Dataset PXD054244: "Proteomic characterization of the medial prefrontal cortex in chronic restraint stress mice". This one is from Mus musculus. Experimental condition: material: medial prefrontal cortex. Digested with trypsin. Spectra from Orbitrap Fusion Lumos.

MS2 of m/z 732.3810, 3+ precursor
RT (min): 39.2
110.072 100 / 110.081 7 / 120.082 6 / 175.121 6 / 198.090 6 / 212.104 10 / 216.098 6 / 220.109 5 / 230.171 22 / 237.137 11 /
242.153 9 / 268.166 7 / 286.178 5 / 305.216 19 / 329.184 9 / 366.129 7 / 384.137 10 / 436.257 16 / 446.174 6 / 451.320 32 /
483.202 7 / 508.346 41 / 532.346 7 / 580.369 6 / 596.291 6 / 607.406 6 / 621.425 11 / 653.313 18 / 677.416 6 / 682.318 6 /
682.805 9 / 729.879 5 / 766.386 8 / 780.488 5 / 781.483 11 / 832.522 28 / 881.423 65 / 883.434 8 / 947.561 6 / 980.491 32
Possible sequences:
1. [TMTpro]-MC[Carbamidomethyl]GIDVHMDPNIGK[TMTpro] 0.99
Formula: C81[13C]14H157N21[15N]4O27S3 | Intensity explained: 73% | Protein: Bridge-like lipid transfer protein family member 1 (Bltp1, A2AAE1) | Location: 3453-3466 | Taxon: Mus musculus | Measured neutral mass: 2194.121 Da | Order not shown by the fragments: H7-M8, P10-N11
Fragment ions:
451.320  y1
508.346  y2
621.425  y3
832.522  y5
947.561  y6
436.257  b1
596.291  b2
653.313  b3
766.386  b4
881.423  b5
980.491  b6
682.318  b9 2+
212.104  int(PN)
237.137  int(VH)
384.137  int(HMD)
446.174  int(C[Carbamidomethyl]GID)
483.202  int(DVHM)
110.072  imm. H
305.216  cleaved tag